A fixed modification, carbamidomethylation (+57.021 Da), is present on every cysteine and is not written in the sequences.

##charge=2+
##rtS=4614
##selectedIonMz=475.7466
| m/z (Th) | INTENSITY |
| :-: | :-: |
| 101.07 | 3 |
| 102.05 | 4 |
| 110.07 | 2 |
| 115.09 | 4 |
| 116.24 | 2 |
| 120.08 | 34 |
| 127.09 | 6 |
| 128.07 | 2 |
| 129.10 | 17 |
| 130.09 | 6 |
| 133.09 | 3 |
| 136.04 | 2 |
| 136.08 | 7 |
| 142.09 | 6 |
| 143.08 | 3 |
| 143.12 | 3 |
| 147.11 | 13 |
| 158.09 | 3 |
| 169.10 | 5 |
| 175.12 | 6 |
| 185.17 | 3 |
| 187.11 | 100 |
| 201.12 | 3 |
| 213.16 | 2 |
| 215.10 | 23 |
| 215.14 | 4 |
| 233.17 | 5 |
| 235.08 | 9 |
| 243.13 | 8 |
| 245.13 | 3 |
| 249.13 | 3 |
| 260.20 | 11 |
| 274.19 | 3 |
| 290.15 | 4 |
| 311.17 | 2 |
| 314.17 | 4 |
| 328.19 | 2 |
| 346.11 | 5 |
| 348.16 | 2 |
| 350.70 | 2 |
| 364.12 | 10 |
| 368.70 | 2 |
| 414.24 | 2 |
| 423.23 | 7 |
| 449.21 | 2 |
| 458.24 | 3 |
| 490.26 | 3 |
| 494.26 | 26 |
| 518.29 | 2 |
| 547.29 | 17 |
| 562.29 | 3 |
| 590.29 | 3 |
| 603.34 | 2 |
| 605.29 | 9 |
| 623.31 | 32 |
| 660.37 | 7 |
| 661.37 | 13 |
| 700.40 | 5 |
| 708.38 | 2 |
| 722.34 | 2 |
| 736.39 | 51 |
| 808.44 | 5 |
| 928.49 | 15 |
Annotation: 147.11 = y(1) +K, 260.20 = y(2) +I, 423.23 = y(3) +M[Dioxidation], 494.26 = y(4) +A, 623.31 = y(5) +E, 736.39 = y(6) +L, 368.70 = y(6)++, 215.10 = b(2) +DV, 328.19 = b(3) +L, 129.10 = y(1)-H2O, 130.09 = y(1)-NH3, 605.29 = y(5)-H2O, 187.11 = a(2), 185.17 = int(VL-CO), 213.16 = int(VL), 215.14 = int(LE-CO), 235.08 = int(AM[Dioxidation]), 243.13 = int(LE), 314.17 = int(LEA), 346.11 = int(EAM[Dioxidation]-H2O), 364.12 = int(EAM[Dioxidation]), 102.05 = imm E
Putative peptide: DVLEAM[Dioxidation]IK - 90%
Modified residues: dioxidation on M6
Chemical formula: C40H71N9O15S
Monoisotopic mass: 949.4790 Da
Mass error: -0.4 ppm
Intensity explained: 63%
From protein: Probable 2-methylcitrate dehydratase (PDH1, Q12428)
Residues whose order the peaks leave open: D1-V2

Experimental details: The analysed material came from Saccharomyces cerevisiae. Sample conditions: material: mitochondria. Digestion was done with trypsin. Measured on Orbitrap Exploris 480.